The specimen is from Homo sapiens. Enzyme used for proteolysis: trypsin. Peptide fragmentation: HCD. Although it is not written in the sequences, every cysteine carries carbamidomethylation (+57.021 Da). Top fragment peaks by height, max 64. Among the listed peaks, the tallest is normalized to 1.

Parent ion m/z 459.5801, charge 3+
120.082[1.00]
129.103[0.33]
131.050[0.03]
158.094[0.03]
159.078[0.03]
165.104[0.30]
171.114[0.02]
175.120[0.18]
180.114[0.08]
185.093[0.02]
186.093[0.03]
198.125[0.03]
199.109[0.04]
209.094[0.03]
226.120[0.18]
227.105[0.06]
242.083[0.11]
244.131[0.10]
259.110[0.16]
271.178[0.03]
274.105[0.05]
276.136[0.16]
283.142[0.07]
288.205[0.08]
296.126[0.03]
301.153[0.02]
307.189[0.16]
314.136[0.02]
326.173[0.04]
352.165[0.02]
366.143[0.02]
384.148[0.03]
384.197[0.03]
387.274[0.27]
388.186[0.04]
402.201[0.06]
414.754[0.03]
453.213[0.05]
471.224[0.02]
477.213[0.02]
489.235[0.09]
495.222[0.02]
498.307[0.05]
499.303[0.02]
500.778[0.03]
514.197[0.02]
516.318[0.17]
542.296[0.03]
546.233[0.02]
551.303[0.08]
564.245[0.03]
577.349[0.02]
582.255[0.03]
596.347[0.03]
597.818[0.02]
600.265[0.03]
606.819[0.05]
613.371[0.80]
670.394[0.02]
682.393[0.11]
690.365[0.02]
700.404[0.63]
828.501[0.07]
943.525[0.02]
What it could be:
1. FQTGN(+0.98)KSPEVLR	0.99
Mods: deamidation on N5 | Molecular formula: C60H97N17O20 | Calculated mass: 1375.7096 Da | Organism: Homo sapiens | Order taken from the database: F1-Q2
Peaks accounted for: 120.08 (immonium F); 158.09 (y1-NH3); 159.08 (internal-TG); 175.12 (y1); 185.09 (internal-SP); 199.11 (internal-PE-CO); 209.09 (internal-PE-H2O); 227.11 (internal-PE); 244.13 (internal-N(+0.98)K); 259.11 (b2-NH3); 271.18 (y2-NH3); 274.11 (internal-TGN(+0.98)); 276.14 (b2); 288.21 (y2); 296.13 (internal-SPE-H2O); 301.15 (internal-GN(+0.98)K); 307.19 (y5^2); 314.14 (internal-SPE); 326.17 (internal-PEV); 387.27 (y3); 388.19 (internal-GN(+0.98)KS); 402.20 (internal-TGN(+0.98)K); 414.75 (y7^2); 498.31 (y4-H2O); 500.78 (y9^2); 516.32 (y4); 542.30 (y10-H2O^2); 551.30 (y10^2); 596.35 (y5-NH3); 606.82 (y11-NH3^2); 613.37 (y5); 682.39 (y6-H2O); 700.40 (y6); 828.50 (y7); 943.53 (y8)